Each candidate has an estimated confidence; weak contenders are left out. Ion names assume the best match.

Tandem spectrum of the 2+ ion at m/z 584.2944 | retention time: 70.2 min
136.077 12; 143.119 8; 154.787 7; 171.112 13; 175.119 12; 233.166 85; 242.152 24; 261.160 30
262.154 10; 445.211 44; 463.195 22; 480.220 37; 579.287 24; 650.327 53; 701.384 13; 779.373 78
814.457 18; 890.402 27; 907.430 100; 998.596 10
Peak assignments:
ion	m/z
AV-CO internal	143.119
AV internal	171.112
y1	175.119
a2	233.166
LQ internal	242.152
b2	261.160
y2	262.154
y7-H2O^2+	445.211
y3-NH3	463.195
y3	480.220
y4	579.287
y5	650.327
y6	779.373
y7-NH3	890.402
y7	907.430
Putative peptide: FLQEAVW(+31.99)SR
Estimated probability: 90%
Mass error: +1.9 ppm | Explained intensity: 90% | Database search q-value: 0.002 | From protein: Trans-1,2-dihydrobenzene-1,2-diol dehydrogenase (RvY_10670-1, A0A1D1VDI1) | Protein positions: 161-169 | Organism: Ramazzottius varieornatus | Residues whose order the peaks leave open: F1-L2

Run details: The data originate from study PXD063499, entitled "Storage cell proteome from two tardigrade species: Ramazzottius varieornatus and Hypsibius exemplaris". The study's record names Ramazzottius varieornatus and Hypsibius exemplaris. The sample: material: storage cells; treatment: starved 48 h. Proteolysis was carried out with trypsin. Instrument: Orbitrap Exploris 480, HCD.